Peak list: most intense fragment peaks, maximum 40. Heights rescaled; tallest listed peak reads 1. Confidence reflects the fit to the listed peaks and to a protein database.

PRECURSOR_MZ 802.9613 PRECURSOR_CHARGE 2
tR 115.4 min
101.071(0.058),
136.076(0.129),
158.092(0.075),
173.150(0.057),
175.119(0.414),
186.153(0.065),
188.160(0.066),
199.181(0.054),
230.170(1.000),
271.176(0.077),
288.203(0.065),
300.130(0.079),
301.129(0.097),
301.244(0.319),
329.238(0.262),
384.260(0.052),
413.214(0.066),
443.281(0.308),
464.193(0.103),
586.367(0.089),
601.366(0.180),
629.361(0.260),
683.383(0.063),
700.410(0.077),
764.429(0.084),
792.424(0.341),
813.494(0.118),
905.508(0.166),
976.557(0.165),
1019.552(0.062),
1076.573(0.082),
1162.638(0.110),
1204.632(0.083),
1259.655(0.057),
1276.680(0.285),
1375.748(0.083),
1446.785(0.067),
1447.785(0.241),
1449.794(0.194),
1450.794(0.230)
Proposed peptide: (tmt)-VNWYLNGQLIR
Match confidence: 0.99
Mods: a TMT 6/10/11-plex tag on the N-terminus
Chemical formula: C72[13C]4H118N19[15N]O18
Theoretical neutral mass: 1603.9038 Da
Mass error: +2.7 ppm
Intensity explained: 83%
Cleavages seen: 10 of 10
Order taken from the database: none
Identified fragments:
m/z 230.170: tag ion
m/z 175.119: y1
m/z 792.424: b4
m/z 301.244: a1
m/z 443.281: b2
m/z 1276.680: y10
m/z 329.238: b1
m/z 629.361: b3
m/z 601.366: a3
m/z 905.508: b5
m/z 976.557: y8
m/z 136.076: immonium Y
m/z 813.494: y7
m/z 1162.638: y9
m/z 464.193: int NWY
m/z 301.129: int NW
m/z 586.367: y5
m/z 764.429: a4
m/z 1204.632: b8
m/z 1076.573: b7
m/z 300.130: int NGQ
m/z 700.410: y6
m/z 271.176: y2-17
m/z 158.092: y1-17
m/z 413.214: int LNGQ
m/z 288.203: y2
m/z 683.383: y6-17
m/z 1019.552: b6
m/z 101.071: immonium Q
m/z 1259.655: y10-17
m/z 384.260: y3-17

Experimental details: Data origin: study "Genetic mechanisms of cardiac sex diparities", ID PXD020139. The biological source of the sample is Mus musculus. Recorded for this sample: material: heart; mixed conditions: sexes and strains or genotypes in one TMT set; fraction: 3. The enzyme used for digestion was trypsin. The spectra come from Q Exactive HF, and fragmentation was by HCD.